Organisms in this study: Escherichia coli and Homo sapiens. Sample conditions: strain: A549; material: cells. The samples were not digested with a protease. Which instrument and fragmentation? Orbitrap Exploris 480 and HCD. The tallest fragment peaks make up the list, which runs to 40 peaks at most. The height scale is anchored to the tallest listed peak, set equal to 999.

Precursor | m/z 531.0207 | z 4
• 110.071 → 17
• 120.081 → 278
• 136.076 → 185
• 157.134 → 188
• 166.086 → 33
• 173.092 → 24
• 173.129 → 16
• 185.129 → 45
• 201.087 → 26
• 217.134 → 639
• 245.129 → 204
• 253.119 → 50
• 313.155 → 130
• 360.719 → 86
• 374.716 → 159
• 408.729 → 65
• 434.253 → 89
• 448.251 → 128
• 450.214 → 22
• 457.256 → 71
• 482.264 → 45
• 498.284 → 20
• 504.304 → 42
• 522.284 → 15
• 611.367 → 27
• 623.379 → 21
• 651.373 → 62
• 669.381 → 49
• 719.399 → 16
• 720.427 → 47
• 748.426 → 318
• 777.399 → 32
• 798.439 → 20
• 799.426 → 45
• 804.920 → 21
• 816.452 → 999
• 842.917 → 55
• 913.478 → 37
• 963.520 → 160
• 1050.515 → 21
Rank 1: AIAEAWARLDHKFDLMYA (confidence 60%) / other (confidence 40%)
Observed mass: 2120.054 Da
Peaks accounted for:
• 110.071 → 17 (imm. H)
• 120.081 → 278 (imm. F)
• 136.076 → 185 (imm. Y)
• 157.134 → 188 (a2)
• 166.086 → 33 (?)
• 173.092 → 24 (?)
• 173.129 → 16 (?)
• 185.129 → 45 (b2)
• 201.087 → 26 (?)
• 217.134 → 639 (?)
• 245.129 → 204 (?)
• 253.119 → 50 (y2)
• 313.155 → 130 (?)
• 360.719 → 86 (?)
• 374.716 → 159 (?)
• 408.729 → 65 (?)
• 434.253 → 89 (?)
• 448.251 → 128 (?)
• 450.214 → 22 (?)
• 457.256 → 71 (?)
• 482.264 → 45 (?)
• 498.284 → 20 (?)
• 504.304 → 42 (?)
• 522.284 → 15 (?)
• 611.367 → 27 (?)
• 623.379 → 21 (?)
• 651.373 → 62 (?)
• 669.381 → 49 (?)
• 719.399 → 16 (?)
• 720.427 → 47 (?)
• 748.426 → 318 (?)
• 777.399 → 32 (?)
• 798.439 → 20 (?)
• 799.426 → 45 (?)
• 804.920 → 21 (?)
• 816.452 → 999 (?)
• 842.917 → 55 (?)
• 913.478 → 37 (?)
• 963.520 → 160 (?)
• 1050.515 → 21 (?)
Apparently also in the isolation window: PFPRLHFF [z=2] - y1 166.086, b2 245.129, y2 313.155, y3 450.214, b4 498.284, b5 611.367, y5 719.399, b6 748.426, y6 816.452, y7 963.520